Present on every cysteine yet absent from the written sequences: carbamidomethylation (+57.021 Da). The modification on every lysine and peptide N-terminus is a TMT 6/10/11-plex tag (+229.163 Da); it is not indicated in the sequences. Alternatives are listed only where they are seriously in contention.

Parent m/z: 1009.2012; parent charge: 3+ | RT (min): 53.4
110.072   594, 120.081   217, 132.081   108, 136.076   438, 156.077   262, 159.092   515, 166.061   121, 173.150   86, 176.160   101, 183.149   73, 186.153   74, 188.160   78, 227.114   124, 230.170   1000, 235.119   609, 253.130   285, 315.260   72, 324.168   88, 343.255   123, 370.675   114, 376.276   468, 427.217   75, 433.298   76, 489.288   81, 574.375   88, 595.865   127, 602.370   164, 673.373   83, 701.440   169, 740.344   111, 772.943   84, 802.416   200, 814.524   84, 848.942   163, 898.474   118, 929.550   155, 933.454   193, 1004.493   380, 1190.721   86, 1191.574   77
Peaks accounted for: 110.072 -> imm(H); 136.076 -> imm(Y); 227.114 -> y2; 230.170 -> cleaved tag; 324.168 -> y3; 489.288 -> b3; 574.375 -> a4; 602.370 -> b4; 701.440 -> b5; 814.524 -> b6; 848.942 -> b15^2; 898.474 -> b16^2; 929.550 -> b7
Sequences that fit:
1. TTGIVLDSGDGVTHNVPIYEGYALPHA [probable, 85%]
PTMs: only the fixed ones; Elemental formula: C133[13C]4H210N33[15N]O43; Monoisotopic mass: 3024.5396 Da; Share of listed intensity explained: 41%; Observed mass: 3024.582 Da; Specificity: one end was not made by the enzyme; Stretches of unproven order: T1-G3, S8-N15, P17-L24, H26-A27

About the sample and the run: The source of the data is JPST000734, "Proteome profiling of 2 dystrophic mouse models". organism=Mus musculus. Proteins were digested with trypsin. Note that the data were acquired on Q Exactive with HCD fragmentation.